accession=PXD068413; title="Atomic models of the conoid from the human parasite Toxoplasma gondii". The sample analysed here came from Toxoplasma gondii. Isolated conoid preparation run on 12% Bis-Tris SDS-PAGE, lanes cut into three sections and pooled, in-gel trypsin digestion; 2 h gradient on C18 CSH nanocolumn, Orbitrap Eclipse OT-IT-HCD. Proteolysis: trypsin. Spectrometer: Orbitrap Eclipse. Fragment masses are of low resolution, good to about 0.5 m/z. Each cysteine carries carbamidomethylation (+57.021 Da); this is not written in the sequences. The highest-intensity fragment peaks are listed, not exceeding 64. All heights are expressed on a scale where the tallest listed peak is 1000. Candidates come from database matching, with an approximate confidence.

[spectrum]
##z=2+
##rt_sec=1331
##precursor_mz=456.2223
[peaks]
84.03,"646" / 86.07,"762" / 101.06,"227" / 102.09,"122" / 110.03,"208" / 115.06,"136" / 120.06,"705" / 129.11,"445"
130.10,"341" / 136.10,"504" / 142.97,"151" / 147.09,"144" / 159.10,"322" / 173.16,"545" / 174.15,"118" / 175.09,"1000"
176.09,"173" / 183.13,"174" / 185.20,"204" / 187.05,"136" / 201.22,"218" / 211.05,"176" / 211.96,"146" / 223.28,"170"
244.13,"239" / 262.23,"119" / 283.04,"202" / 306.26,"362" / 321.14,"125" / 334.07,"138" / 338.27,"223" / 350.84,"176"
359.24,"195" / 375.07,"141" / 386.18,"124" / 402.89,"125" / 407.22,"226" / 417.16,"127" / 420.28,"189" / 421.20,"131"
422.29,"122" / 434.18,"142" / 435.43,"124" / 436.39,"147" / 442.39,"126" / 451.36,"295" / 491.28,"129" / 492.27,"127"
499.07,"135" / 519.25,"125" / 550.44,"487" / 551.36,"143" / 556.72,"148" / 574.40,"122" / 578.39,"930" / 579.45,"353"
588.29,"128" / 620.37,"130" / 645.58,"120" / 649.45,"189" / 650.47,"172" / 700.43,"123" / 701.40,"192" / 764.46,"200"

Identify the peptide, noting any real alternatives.
FWSAASSR, strong, 95%

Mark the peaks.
[(159.10, "imm W"), (175.09, "y(1)"), (262.23, "y(2)"), (306.26, "a(2)"), (334.07, "b(2)"), (420.28, "y(4)"), (491.28, "y(5)"), (578.39, "y(6)"), (579.45, "y(6) M+1"), (764.46, "y(7)")]

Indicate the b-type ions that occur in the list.
b2.

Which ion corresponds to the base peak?
The ion y(1) accounts for m/z 175.09: the last residue (R), charge 1+.